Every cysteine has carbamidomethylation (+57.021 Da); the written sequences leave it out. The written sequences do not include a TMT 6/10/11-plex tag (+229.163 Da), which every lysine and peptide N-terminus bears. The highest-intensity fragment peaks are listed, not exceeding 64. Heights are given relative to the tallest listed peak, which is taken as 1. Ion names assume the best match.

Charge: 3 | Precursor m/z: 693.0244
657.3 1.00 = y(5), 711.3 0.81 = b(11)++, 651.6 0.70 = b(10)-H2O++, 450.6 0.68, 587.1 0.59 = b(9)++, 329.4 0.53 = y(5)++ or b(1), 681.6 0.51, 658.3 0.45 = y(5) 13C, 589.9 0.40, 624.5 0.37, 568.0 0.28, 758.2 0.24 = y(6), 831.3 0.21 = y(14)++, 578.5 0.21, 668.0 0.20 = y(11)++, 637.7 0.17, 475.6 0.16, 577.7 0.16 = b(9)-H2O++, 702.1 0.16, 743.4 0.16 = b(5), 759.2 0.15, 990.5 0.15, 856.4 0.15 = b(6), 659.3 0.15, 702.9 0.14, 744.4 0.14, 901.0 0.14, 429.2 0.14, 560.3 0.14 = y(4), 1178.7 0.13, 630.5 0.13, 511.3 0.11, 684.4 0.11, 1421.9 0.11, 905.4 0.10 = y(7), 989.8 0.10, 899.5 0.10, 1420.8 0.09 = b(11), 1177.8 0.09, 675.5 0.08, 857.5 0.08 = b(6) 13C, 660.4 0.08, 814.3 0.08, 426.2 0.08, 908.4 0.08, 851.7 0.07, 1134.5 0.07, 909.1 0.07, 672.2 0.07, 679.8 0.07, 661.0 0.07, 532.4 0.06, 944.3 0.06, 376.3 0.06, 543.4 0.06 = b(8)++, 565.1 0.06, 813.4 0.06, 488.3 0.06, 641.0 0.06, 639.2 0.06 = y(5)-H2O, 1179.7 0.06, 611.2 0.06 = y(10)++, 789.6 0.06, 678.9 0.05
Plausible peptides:
1) VSDVLLDNSFTPPCQR (prob. 99%)
Calculated mass: 2076.0513 Da
Backbone bonds with an ion: 8 of 15
Source protein: Acetyl-CoA carboxylase 1 (ACACA, Q13085)
Residues: 1217-1232
Precursor neutral mass: 2076.051 Da
Order not shown by the fragments: V1-S2, D3-L5, D7-N8, P13-R16

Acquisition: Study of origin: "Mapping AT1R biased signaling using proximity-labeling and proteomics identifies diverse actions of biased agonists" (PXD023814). Organism(s): Homo sapiens. Doxycycline-induced AT1R-APEX cells, biotin-phenol/H2O2 labeling, TCA precipitation, streptavidin enrichment, LysC/trypsin on-bead digestion, SL-TMT labeling and pooling, Sep-Pak C18; Orbitrap Fusion / Fusion Lumos LC-MS/MS. The sample: material: cells (streptavidin-enriched proximity-labeled proteins); genotype: doxycycline-inducible AT1R-APEX overexpression; extract: biotin-streptavidin enrichment; method: TMT multiplexed labeling, Orbitrap. Digestion of the proteins employed trypsin. Acquired with CID fragmentation. MS2 resolution: low (0.5 m/z tolerance).